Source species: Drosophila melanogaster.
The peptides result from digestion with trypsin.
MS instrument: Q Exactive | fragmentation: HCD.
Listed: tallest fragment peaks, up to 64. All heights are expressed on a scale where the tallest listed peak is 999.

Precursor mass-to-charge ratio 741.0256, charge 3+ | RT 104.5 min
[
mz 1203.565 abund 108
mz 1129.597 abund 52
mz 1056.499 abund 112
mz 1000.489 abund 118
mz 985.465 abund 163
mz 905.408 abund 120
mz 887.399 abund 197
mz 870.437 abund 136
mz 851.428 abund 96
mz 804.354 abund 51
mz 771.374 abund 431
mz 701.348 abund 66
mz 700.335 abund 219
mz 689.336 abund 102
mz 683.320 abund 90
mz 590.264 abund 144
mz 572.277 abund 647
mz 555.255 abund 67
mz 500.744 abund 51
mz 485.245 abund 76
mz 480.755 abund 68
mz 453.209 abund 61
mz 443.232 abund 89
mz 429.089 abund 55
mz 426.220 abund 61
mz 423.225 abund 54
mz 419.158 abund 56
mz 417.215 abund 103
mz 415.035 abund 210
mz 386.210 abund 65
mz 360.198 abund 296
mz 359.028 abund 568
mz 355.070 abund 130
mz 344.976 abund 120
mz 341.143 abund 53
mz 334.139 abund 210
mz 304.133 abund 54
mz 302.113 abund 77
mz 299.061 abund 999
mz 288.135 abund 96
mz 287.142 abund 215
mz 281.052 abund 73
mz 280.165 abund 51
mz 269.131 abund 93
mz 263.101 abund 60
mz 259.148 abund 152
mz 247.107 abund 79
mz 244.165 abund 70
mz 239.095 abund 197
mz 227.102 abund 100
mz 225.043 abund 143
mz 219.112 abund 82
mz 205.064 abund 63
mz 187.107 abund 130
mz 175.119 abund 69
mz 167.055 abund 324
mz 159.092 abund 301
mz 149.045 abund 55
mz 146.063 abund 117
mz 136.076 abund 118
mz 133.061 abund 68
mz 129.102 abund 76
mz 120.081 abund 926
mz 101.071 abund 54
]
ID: (ac)-MLVGM(ox)VDTIFADVAQPDQGR
Probability correct: 80%
Interpreted peaks:
120.081	F immonium
572.277	y5
771.374	y7
360.198	y3
700.335	y6
287.142	b2
334.139	internal FAD
887.399	b8-H2O
985.465	y9
259.148	a2
590.264	b5
870.437	y8
905.408	b8
1000.489	b9-H2O
146.063	a1
1056.499	y10
1203.565	y11
417.215	internal LVGM(ox)
689.336	b6
269.131	b2-H2O
443.232	b4
219.112	internal FA
175.119	y1
555.255	y5-NH3
386.210	b3
205.064	internal GM(ox)
419.158	internal GM(ox)VD
101.071	Q immonium
304.133	internal VGM(ox)
341.143	internal QPD
804.354	b7